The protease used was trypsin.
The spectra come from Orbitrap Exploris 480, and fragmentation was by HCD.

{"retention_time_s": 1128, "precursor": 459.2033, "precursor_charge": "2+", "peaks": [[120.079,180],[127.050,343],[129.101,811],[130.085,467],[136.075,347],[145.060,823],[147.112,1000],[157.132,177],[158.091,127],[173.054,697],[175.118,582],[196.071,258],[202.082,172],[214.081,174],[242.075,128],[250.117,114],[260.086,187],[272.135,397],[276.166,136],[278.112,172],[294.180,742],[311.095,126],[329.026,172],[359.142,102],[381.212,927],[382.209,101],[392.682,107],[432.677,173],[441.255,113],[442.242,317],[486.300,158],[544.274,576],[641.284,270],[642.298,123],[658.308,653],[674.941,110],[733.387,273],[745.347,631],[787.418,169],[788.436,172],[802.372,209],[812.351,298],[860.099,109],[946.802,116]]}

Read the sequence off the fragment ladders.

The precursor appears at m/z 459.2033 with charge 2+; its neutral mass is 916.392 Da.

In the y series, reading runs from the C-terminus and begins at water plus a proton (19.018):
y1 147.112: +128.094 = K
y2 294.180: +147.068 = F
y3 381.212: +87.032 = S
y4 544.274: +163.062 = Y
y6 745.347: +201.073 = possibly N + S (order not shown)
y7 802.372: +57.025 = G
Step from the final y ion to the whole peptide (MH+): 115.03 = D

The b-ion series, read from the N-terminus, with a start of 1.007 (one proton):
b2 173.054: +172.047 = possibly D + G (order not shown)
b3 260.086: +87.032 = S

Between the cleavages of b 260.086 and y 544.274, by the precursor mass: 114.05 = N

Sequence matched: DGSNYSFK (theoretical mass 916.393 Da).

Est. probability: 99%
Explained peaks: 147.112 -> y1, 294.180 -> y2, 381.212 -> y3, 544.274 -> y4, 745.347 -> y6, 802.372 -> y7, 173.054 -> b2, 260.086 -> b3, 129.101 -> y1-H2O, 130.085 -> y1-NH3, 641.284 -> y5-NH3, 392.682 -> y7-H2O++, 242.075 -> b3-H2O, 145.060 -> a2, 202.082 -> int SN, 250.117 -> int NY-CO, 278.112 -> int NY, 120.079 -> immonium F, 136.075 -> immonium Y